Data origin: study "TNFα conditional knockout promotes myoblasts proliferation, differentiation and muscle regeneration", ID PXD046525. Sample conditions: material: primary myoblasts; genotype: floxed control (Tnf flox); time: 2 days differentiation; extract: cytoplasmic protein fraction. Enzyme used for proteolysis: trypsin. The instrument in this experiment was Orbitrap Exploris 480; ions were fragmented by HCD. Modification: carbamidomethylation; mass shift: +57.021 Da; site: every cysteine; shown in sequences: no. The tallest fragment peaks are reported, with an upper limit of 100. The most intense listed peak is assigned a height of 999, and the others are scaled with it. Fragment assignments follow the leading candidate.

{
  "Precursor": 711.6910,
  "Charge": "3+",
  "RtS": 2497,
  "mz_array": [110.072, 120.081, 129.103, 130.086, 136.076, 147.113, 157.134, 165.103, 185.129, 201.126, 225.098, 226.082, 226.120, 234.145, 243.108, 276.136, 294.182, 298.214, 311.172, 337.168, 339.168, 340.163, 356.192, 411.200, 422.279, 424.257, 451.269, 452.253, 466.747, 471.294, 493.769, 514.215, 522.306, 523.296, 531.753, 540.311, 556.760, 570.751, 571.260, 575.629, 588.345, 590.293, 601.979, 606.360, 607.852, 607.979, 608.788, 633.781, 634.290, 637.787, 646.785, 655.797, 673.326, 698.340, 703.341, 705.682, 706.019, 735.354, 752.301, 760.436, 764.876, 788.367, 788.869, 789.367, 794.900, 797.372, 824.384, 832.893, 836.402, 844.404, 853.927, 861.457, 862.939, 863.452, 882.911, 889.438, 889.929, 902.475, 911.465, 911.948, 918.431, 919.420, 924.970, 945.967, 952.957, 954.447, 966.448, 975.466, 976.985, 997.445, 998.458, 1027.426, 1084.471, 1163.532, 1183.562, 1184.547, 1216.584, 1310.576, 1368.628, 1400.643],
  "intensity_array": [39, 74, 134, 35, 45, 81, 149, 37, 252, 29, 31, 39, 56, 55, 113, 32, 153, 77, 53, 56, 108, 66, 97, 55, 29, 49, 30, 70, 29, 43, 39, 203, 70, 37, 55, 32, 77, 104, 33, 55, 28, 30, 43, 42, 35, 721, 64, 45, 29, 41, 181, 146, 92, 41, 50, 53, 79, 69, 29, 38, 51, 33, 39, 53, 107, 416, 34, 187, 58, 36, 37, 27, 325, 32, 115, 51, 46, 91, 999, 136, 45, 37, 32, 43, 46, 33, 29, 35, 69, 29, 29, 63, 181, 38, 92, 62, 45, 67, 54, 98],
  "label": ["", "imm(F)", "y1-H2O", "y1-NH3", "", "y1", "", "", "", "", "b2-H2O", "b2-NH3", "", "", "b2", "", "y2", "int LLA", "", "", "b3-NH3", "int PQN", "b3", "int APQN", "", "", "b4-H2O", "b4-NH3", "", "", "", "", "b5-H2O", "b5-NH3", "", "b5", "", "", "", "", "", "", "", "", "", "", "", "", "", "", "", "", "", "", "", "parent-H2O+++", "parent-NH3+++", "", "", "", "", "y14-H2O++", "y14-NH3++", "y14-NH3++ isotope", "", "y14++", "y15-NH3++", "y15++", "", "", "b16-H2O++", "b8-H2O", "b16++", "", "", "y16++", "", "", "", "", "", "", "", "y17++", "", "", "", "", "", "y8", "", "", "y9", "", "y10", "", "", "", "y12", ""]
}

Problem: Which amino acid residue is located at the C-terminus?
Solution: K = lysine.

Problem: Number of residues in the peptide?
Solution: 19 amino acid residues.

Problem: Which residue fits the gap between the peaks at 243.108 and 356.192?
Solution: The observed gap, 113.084, agrees with the residue mass of leucine or isoleucine (L/I), 113.084.

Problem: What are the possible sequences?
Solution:
1. QNLLAPQNAVSSEEKDDFK | 99%

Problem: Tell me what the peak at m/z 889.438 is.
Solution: The m/z 889.438 peak is y16++, meaning the last 16 residues (LAPQNAVSSEEKDDFK), charge 2+.

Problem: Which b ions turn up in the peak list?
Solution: b2, b3, b5 and b16.

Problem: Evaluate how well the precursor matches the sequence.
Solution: Calculated m/z: 711.6868; error: +5.9 ppm.

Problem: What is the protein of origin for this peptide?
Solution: Osteopontin (Spp1, P10923), residues 51 to 69.